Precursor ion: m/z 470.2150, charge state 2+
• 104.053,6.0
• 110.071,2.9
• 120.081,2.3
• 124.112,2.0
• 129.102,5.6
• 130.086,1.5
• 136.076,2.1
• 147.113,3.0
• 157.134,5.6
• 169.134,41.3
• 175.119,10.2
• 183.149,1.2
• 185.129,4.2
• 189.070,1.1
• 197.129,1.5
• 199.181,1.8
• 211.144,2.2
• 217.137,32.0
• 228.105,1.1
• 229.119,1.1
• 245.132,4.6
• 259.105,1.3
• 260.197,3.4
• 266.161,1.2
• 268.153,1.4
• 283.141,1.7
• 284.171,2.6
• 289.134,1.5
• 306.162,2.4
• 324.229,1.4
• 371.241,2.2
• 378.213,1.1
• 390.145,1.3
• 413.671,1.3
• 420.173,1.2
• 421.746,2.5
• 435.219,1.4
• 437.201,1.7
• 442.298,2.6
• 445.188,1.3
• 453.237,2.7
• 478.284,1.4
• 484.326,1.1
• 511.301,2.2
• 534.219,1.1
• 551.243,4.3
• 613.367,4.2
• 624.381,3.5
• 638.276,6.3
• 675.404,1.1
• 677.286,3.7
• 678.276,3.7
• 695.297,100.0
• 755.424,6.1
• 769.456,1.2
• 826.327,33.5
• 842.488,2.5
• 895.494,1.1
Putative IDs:
  LMGSNMMR: secure
Monoisotopic mass: 938.4136 Da
Error: +1.9 ppm
Explained intensity: 53%
Backbone bonds with an ion: 7 of 7
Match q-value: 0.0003
Protein match: DNA-directed RNA polymerase subunit beta (rpoB, F0RA30)
Interpreted peaks: {"104.053": "imm(M)", "175.119": "y1", "189.070": "internal MG", "217.137": "a2", "245.132": "b2", "259.105": "internal GSN", "289.134": "y2-17", "306.162": "y2", "390.145": "internal MGSN", "413.671": "y7^2", "420.173": "y3-17", "437.201": "y3", "534.219": "y4-17", "551.243": "y4", "638.276": "y5", "677.286": "y6-18", "678.276": "y6-17", "695.297": "y6"}

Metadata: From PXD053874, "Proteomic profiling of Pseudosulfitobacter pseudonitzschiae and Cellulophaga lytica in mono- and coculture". The study's record names Cellulophaga lytica and Pseudosulfitobacter pseudonitzschiae. Sample conditions: material: cells from agar colonies; medium: RMAR agar (1.2% agar). Digestion of the proteins employed trypsin. MS instrument: Orbitrap Exploris 480 | fragmentation: HCD.